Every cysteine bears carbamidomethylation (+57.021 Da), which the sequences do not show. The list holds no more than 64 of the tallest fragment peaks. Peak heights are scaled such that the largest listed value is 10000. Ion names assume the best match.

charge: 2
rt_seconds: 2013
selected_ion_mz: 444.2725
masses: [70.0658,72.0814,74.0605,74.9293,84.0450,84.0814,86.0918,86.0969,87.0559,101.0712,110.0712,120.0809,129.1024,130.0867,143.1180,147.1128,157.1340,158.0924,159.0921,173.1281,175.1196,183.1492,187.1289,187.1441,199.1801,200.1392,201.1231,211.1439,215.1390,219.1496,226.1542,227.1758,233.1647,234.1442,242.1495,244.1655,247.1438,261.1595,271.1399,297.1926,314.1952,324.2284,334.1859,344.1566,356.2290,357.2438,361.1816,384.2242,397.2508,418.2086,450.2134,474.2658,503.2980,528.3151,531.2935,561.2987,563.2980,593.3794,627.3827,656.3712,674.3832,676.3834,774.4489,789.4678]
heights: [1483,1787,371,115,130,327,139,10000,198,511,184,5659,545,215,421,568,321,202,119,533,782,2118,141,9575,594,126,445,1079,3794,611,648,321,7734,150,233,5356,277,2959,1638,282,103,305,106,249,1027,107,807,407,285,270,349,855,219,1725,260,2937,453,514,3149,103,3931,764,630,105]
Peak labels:
| m/z | ion |
|---|---|
| 86.0969 | immonium L/I |
| 233.1647 | a2 |
| 120.0809 | immonium F |
| 244.1655 | y2 |
| 627.3827 | y6 |
| 261.1595 | b2 |
| 183.1492 | int IP-CO |
| 72.0814 | immonium V |
| 528.3151 | y5 |
| 271.1399 | int VGN |
| 70.0658 | immonium P |
| 211.1439 | int IP |
| 226.1542 | y2-H2O |
| 774.4489 | y7 |
| 219.1496 | int FV-CO |
| 147.1128 | y1 |
| 129.1024 | y1-H2O |
| 384.2242 | int VGNI |
| 84.0814 | immonium K-NH3 |
| 247.1438 | int FV |
| 418.2086 | int FVGN |
| 531.2935 | b5 |
| 503.2980 | a5 |
| 130.0867 | y1-NH3 |
| 87.0559 | immonium N |
| 314.1952 | y6 2+ |
Peptide call: LFVGNIPK - confident, 99%
Modified residues: none
Molecular formula: C43H70N10O10
Calculated mass: 886.5276 Da
Mass error: +3.2 ppm
Backbone bonds with an ion: 6 of 7
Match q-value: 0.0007
Protein: RRM domain-containing protein (PSYICH_LOCUS1090, A0A9P0G2U8)
Neutral mass: 886.530 Da
Order not shown by the fragments: G4-N5

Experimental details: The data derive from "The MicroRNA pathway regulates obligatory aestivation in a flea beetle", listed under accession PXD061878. The specimen is from Psylliodes chrysocephalus. Sample details: material: whole body, adult females (pool of 4). The digestion used trypsin. The instrument was Q Exactive, and the fragmentation method was HCD.